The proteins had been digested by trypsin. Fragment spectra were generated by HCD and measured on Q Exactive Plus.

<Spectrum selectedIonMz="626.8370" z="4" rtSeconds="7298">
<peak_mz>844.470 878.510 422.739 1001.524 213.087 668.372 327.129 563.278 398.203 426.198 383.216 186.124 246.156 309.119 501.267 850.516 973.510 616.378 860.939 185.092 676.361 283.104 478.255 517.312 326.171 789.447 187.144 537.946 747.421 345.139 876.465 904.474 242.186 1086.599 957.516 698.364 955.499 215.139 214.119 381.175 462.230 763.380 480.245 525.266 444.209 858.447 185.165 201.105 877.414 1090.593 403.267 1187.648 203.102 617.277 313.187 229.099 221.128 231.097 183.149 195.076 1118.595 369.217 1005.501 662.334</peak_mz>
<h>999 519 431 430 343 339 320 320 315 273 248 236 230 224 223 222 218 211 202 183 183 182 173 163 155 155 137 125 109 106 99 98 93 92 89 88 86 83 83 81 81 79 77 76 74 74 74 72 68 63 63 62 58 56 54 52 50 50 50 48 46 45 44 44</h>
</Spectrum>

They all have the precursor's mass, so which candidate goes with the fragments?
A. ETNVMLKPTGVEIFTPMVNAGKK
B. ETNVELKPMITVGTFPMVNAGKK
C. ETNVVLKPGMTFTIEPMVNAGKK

Answer: C
In terms of matched b and y ions, the counts are 9 for A, 9 for B and 13 for C.

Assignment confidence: very high
Marked peaks:
403.267 y4
517.312 y5 +N
616.378 y6 +V
747.421 y7 +M
844.470 y8 +P
422.739 y8++
973.510 y9 +E
1086.599 y10 +I
1187.648 y11 +T
860.939 y16++
231.097 b2 +ET
345.139 b3 +N
444.209 b4 +V
955.499 y9-H2O
478.255 y9-H2O++
213.087 b2-H2O
327.129 b3-H2O
426.198 b4-H2O
525.266 b5-H2O
203.102 a2
313.187 int. NVV